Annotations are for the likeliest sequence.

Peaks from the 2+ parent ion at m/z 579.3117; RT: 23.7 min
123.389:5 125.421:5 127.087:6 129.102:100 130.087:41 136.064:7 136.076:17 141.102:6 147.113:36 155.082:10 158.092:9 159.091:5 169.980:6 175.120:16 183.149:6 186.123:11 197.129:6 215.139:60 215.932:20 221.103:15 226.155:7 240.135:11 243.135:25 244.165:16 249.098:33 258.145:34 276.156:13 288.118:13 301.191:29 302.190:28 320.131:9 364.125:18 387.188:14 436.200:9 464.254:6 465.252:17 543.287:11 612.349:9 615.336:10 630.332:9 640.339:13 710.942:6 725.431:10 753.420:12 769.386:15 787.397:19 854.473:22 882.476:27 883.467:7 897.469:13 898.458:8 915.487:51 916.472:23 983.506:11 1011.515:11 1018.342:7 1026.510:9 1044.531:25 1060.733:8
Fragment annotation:
y1-H2O	129.102
y1-NH3	130.087
y1	147.113
a2	215.139
b2	243.135
y2-H2O	258.145
y2	276.156
b4	387.188
b5	543.287
a6	612.349
y5	615.336
b6	640.339
a7	725.431
b7	753.420
a8	854.473
b8	882.476
y8-H2O	897.469
y8-NH3	898.458
y8	915.487
b9	1011.515
y9-H2O	1026.510
y9	1044.531
Top hit: LESGRPIEEK
Estimated confidence: confident, 99%
Modifications: none
Chemical formula: C49H84N14O18
Error: +0.0 ppm
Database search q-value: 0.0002
Stretches of unproven order: S3-G4

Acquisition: Sample conditions: material: conidial surface peptides (trypsin shaving); medium: potato dextrose agar. Enzymatic digestion was performed using trypsin. Data were collected on Q Exactive HF.